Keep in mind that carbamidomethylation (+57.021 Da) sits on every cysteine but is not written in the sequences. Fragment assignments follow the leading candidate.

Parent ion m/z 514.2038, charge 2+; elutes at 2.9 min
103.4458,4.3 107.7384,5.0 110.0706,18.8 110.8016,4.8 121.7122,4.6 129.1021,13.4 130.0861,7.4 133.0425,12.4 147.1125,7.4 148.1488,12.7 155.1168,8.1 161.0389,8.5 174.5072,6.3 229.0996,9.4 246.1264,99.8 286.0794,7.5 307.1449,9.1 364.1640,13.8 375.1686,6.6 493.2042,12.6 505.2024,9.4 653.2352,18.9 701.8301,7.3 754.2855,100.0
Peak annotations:
147.1125: y1
307.1449: y2
364.1640: y3
493.2042: y4
653.2352: y5
754.2855: y6
375.1686: b3
129.1021: y1-18
130.0861: y1-17
133.0425: a1
246.1264: a2
505.2024: parent-18(2+)
First choice: CITCEGCK
How sure: 0.99
Modifications: only the fixed ones | Calculated mass: 1026.3933 Da | Residues the ladder does not order: C1-I2

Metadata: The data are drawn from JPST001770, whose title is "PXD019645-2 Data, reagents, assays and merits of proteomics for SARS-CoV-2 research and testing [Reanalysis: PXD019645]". The protease used was trypsin. The data come from Orbitrap Fusion Lumos.